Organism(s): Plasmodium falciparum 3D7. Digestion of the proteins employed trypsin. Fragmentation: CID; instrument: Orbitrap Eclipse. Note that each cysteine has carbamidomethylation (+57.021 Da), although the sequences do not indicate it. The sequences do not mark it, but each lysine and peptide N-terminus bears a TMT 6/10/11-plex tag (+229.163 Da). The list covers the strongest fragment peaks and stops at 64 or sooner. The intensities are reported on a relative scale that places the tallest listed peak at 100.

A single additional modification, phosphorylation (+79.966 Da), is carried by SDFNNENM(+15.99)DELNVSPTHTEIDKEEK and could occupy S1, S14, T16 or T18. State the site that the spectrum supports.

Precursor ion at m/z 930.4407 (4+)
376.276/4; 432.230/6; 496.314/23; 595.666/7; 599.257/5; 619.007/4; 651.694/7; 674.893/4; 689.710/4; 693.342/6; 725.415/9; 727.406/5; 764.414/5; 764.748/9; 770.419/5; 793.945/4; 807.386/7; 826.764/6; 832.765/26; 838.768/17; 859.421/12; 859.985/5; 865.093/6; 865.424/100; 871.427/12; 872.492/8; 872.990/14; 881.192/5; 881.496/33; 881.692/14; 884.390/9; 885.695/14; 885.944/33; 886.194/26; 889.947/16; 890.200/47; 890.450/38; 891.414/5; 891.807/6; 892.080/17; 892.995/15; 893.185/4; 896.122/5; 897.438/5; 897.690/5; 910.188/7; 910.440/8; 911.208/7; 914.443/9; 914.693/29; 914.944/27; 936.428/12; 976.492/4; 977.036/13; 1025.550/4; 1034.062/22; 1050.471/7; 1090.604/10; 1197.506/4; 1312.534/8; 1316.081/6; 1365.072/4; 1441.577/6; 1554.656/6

So it is S14: SDFNNENM(+15.99)DELNVS(+79.97)PTHTEIDKEEK. S14 accounts for y11(3+) at 595.666 and y11(2+) at 892.995, which T16 cannot do. What is seen for y11(3+) at 595.666, y8(2+) at 725.415 and y11(2+) at 892.995 fits S14 and does not fit T18. Take b6 at 936.428, b7 at 1050.471 and b9 at 1312.534: this evidence fits S14 and not S1.

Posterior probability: 98%
Interpreted peaks: y1 +K 376.276, y4(2+) +KEE 496.314, y7(2+) +EID 674.893, y8(2+) +T 725.415, y9(2+) +H 793.945, y11(2+) +PT 892.995, y11(3+) 595.666, y12(2+) +S(+79.97) 976.492, b2 +SD 432.230, b4 +FN 693.342, b5 +N 807.386, b6 +E 936.428, b7 +N 1050.471, b8 +M(+15.99) 1197.506, b9 +D 1312.534, b10 +E 1441.577, b11 +L 1554.656, y13-H3PO4(2+) 977.036, y14-H3PO4(2+) 1034.062, y15-H3PO4(2+) 1090.604, p-CH4SO(4+) 914.443, p-CH4SO(4+) isotope 914.693, p-CH4SO(4+) 2nd isotope 914.944